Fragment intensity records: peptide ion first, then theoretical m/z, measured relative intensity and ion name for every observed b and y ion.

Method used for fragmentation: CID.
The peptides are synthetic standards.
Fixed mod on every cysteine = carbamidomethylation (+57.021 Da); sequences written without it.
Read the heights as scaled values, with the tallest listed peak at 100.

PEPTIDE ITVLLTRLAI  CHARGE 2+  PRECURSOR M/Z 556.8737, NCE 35
203.139 6 y2
215.139 2 b2
314.207 2 b3
316.223 3 y3
399.266 13 b7++
427.292 7 b4
449.808 3 y8++
455.808 20 b8++
472.324 9 y4
491.326 100 b9++
540.376 6 b5
573.372 19 y5
641.423 3 b6
686.456 16 y6
797.524 14 b7
799.540 9 y7
898.608 8 y8
910.608 31 b8
981.646 22 b9

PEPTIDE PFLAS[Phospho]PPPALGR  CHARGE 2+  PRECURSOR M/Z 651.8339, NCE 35
232.140 3 y2
245.128 12 b2
305.687 1 y6++
345.224 4 y3
354.214 3 y7++
358.213 16 b3
416.262 2 y4
429.250 9 b4
473.231 1 y9++
513.314 5 y5
529.773 6 y10++
596.248 46 b5
603.308 100 y11++
610.367 8 y6
693.301 1 b6
707.420 89 y7
874.418 10 y8
887.406 2 b8
945.455 14 y9
958.443 2 b9
1058.539 4 y10
1071.527 1 b10
1128.549 2 b11

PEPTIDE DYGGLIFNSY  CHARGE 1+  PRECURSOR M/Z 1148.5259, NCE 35
393.140 7 b4
506.225 41 b5
530.225 18 y4
619.309 99 b6
643.309 22 y5
756.393 3 y6
766.377 94 b7
813.414 7 y7
870.436 31 y8
880.420 46 b8
967.452 100 b9
1033.499 4 y9

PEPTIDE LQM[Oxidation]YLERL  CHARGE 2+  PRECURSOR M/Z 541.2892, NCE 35
242.150 39 b2
288.203 14 y2
389.185 13 b3
417.246 21 y3
420.718 5 y6++
475.742 81 b7++
484.747 29 y7++
530.330 16 y4
552.249 3 b4
665.333 7 b5
693.393 40 y5
794.375 5 b6
840.428 100 y6
950.476 1 b7
968.487 1 y7

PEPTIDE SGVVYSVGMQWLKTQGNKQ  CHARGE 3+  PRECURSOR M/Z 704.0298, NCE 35
244.129 7 b3
343.198 6 b4
402.222 3 y7++
446.236 1 y4
506.261 5 b5
551.804 2 y9++
593.293 3 b6
615.833 2 y10++
675.342 4 y6
681.353 5 y11++
692.361 6 b7
709.864 2 y12++
749.383 1 b8
759.398 16 y13++
803.437 42 y7
832.927 1 b15++
861.438 2 b16++
884.446 100 y15++
918.459 1 b17++
933.980 78 y16++
982.507 7 b18++
983.514 9 y17++

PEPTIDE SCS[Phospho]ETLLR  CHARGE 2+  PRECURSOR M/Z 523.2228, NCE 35
175.119 46 y1
248.070 67 b2
251.671 3 y4++
288.203 68 y2
316.192 4 y5++
399.691 8 y6++
401.287 61 y3
415.068 19 b3
479.707 56 y7++
502.335 94 y4
544.111 2 b4
631.377 48 y5
645.159 14 b5
758.243 9 b6
798.376 100 y6
871.327 14 b7
958.406 2 y7

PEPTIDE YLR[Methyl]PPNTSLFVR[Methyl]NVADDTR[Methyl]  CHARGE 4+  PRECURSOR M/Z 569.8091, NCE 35
189.135 1 y1
260.622 1 y4++
277.155 4 b2
290.182 15 y2
296.140 1 y5++
321.192 1 b5++
358.528 1 y9+++
378.214 4 b6++
405.209 3 y3
407.551 3 y10+++
428.737 13 b7++
445.246 5 y11+++
447.271 4 b3
472.253 22 b8++
474.256 3 y12+++
487.754 7 y8++
491.617 3 b12+++
507.939 7 y13+++
520.236 29 y4
528.795 31 b9++
529.632 11 b13+++
537.289 16 y9++
544.324 3 b4
562.654 6 b14+++
586.333 3 b15+++
591.273 9 y5
602.330 9 b10++
610.823 48 y10++
624.676 3 b16+++
641.377 2 b5
651.864 7 b11++
663.018 5 b17+++
667.365 100 y11++
690.342 3 y6
696.701 2 b18+++
705.055 8 y18+++
710.881 20 y12++
736.922 2 b12++
755.420 6 b6
761.405 11 y13++
793.944 6 b13++
804.385 1 y7
818.426 2 y14++
843.478 5 b14++
856.468 3 b7
943.500 6 b8

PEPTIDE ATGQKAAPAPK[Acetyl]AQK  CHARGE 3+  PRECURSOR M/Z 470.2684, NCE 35
173.092 6 b2
275.171 1 y2
307.187 45 y5++
314.674 9 b7++
346.208 5 y3
358.172 1 b4
363.201 18 b8++
391.232 100 y7++
398.719 91 b9++
426.751 3 y8++
447.246 6 b10++
486.267 1 b5
516.314 1 y4
526.317 4 y10++
532.298 2 b11++
557.304 3 b6
567.817 4 b12++
590.346 1 y11++
613.367 87 y5
618.857 74 y12++
628.341 41 b7
631.846 8 b13++
669.380 5 y13++
684.404 5 y6
781.457 17 y7
796.431 18 b9

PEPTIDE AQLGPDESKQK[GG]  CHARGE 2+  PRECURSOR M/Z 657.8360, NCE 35
200.103 11 b2
261.156 11 y1
313.187 11 b3
370.208 7 b4
389.214 6 y2
473.235 15 y7++
501.746 9 y8++
517.309 7 y3
558.288 100 y9++
582.288 6 b6
604.341 19 y4
622.318 4 y10++
711.331 5 b7
733.384 14 y5
798.363 3 b8
848.411 2 y6
926.458 7 b9
945.464 41 y7
1002.485 55 y8
1054.516 12 b10
1115.569 23 y9

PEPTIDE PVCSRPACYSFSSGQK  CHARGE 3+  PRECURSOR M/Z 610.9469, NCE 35
197.128 2 b2
357.159 2 b3
464.710 2 b8++
506.257 3 y5
532.229 2 y9++
546.242 5 b9++
567.748 2 y10++
589.758 4 b10++
600.292 4 b5
653.325 3 y6
694.325 3 y12++
706.808 1 b12++
737.841 9 y13++
740.357 4 y7
768.382 1 b7
817.856 100 y14++
842.864 2 b15++
867.390 19 y15++
903.421 2 y8

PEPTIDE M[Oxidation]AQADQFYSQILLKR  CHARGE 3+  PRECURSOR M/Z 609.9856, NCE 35
219.080 6 b2
347.138 9 b3
416.298 1 y3
418.175 3 b4
429.282 3 y7++
510.814 7 y8++
529.382 3 y4
533.202 1 b5
584.348 7 y9++
642.466 1 y5
648.377 16 y10++
705.891 28 y11++
741.409 91 y12++
805.438 100 y13++
808.329 3 b7
840.957 24 y14++
857.557 3 y7

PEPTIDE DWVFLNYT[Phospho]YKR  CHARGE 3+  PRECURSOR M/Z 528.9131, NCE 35
233.642 2 y3++
302.114 35 b2
303.214 6 y2
324.149 1 y4++
401.182 11 b3
405.681 2 y5++
462.702 4 y6++
466.277 11 y3
519.244 18 y7++
548.250 2 b4
592.779 99 y8++
642.313 100 y9++
661.334 3 b5

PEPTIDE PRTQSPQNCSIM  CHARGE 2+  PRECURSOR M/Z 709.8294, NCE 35
254.161 7 b2
263.142 2 y2
355.209 2 b3
455.230 5 b8++
483.267 19 b4
510.205 7 y4
535.246 22 b9++
570.299 100 b5
578.762 49 b10++
624.248 5 y5
635.304 80 b11++
661.303 12 y11++
667.352 3 b6
752.307 3 y6
795.411 16 b7
849.359 27 y7
909.454 21 b8
936.391 9 y8
1069.484 5 b9
1156.516 3 b10
1165.498 8 y10
1269.600 2 b11
1321.599 1 y11

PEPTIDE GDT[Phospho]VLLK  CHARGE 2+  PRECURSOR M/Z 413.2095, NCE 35
147.113 95 y1
173.056 36 b2
236.678 1 y4++
260.197 100 y2
327.185 16 y5++
354.070 31 b3
373.281 96 y3
384.699 45 y6++
453.138 15 b4
472.349 57 y4
566.222 29 b5
653.363 75 y5
679.306 35 b6